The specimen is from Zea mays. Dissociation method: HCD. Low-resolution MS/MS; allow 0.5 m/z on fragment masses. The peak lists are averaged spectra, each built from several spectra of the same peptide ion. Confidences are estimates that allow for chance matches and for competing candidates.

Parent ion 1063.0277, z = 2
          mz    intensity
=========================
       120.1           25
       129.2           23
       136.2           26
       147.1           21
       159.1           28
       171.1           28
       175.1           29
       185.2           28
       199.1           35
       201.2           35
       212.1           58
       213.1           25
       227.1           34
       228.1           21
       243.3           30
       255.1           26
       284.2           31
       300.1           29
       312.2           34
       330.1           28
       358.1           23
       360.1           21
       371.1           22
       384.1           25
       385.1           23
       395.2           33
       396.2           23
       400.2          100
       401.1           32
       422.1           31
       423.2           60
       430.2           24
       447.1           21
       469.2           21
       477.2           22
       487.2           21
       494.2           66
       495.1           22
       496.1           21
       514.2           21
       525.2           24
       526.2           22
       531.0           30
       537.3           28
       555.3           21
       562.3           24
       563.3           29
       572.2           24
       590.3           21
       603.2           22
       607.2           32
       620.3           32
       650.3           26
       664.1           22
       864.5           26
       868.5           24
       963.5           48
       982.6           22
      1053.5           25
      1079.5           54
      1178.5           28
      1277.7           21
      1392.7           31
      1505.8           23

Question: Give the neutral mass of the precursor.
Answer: In daltons, 2124.041, from (m/z − 1.00728) × 2.

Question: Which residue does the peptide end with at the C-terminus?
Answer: The residue is lysine (K).

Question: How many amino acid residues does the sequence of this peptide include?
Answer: 20 residues.

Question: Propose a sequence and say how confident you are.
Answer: NGTEFALDVVSQTLLDMGSK
Probability: 99%

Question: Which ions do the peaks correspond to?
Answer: 120.1 imm(F), 129.2 y1-18, 147.1 y1, 255.1 b3-18, 384.1 b4-18, 422.1 y4, 537.3 y5, 603.2 b6-17, 620.3 b6, 650.3 y6, 864.5 y8, 1079.5 y10, 1178.5 y11, 1277.7 y12, 1392.7 y13, 1505.8 y14

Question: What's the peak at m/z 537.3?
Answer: m/z 537.3, ion y5, the last 5 residues (DMGSK), charge 1+.

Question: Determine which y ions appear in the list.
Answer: y1, y4, y5, y6, y8, y10, y11, y12, y13 and y14.